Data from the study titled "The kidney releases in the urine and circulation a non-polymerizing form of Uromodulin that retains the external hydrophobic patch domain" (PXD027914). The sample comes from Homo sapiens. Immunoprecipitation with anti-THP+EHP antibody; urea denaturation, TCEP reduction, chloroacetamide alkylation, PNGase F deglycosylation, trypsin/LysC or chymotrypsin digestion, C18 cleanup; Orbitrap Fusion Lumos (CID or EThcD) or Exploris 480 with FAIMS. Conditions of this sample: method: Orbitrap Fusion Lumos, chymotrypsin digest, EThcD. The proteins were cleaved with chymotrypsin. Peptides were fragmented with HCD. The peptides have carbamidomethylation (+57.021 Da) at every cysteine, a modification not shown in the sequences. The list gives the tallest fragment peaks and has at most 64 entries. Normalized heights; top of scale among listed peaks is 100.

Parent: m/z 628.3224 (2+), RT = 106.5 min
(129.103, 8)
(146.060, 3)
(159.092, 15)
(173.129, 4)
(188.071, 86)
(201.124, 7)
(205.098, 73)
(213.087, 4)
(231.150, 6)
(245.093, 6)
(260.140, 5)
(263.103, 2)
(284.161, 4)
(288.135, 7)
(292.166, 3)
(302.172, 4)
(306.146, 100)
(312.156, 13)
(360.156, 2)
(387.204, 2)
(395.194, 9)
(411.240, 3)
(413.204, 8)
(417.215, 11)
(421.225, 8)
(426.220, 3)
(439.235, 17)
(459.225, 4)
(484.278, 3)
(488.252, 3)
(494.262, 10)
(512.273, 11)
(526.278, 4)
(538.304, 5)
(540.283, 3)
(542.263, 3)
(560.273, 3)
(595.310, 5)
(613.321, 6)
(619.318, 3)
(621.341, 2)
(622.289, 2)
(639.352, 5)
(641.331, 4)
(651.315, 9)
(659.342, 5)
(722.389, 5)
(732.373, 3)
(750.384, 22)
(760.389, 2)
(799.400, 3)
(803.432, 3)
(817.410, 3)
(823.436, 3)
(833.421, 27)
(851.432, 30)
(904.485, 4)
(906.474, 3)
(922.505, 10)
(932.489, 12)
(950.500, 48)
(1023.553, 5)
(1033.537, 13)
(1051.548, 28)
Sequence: KYFPDVTVTW
How sure: 0.99
Precursor error: +1.4 ppm
Explained intensity: 74%
Measured neutral mass: 1254.630 Da
Specificity: one end was not made by the enzyme
Residues whose order the peaks leave open: K1-Y2, P4-D5
Peak annotations: 159.092 -> immonium W, 173.129 -> int(VT-CO), 201.124 -> int(VT), 205.098 -> y1, 213.087 -> int(PD), 284.161 -> int(TVT-H2O), 288.135 -> y2-H2O, 292.166 -> b2, 302.172 -> int(TVT), 306.146 -> y2, 312.156 -> int(PDV), 360.156 -> int(FPD), 387.204 -> y3-H2O, 411.240 -> a3, 413.204 -> int(PDVT), 417.215 -> b7-H2O++, 421.225 -> b3-H2O, 426.220 -> b7++, 439.235 -> b3, 459.225 -> int(FPDV), 488.252 -> y4-H2O, 512.273 -> int(PDVTV), 526.278 -> b9++, 613.321 -> int(PDVTVT), 619.318 -> parent-H2O++, 651.315 -> b5, 722.389 -> a6, 732.373 -> b6-H2O, 750.384 -> b6, 799.400 -> y7-H2O, 817.410 -> y7, 823.436 -> a7, 833.421 -> b7-H2O, 851.432 -> b7, 922.505 -> a8, 932.489 -> b8-H2O, 950.500 -> b8, 1023.553 -> a9, 1033.537 -> b9-H2O, 1051.548 -> b9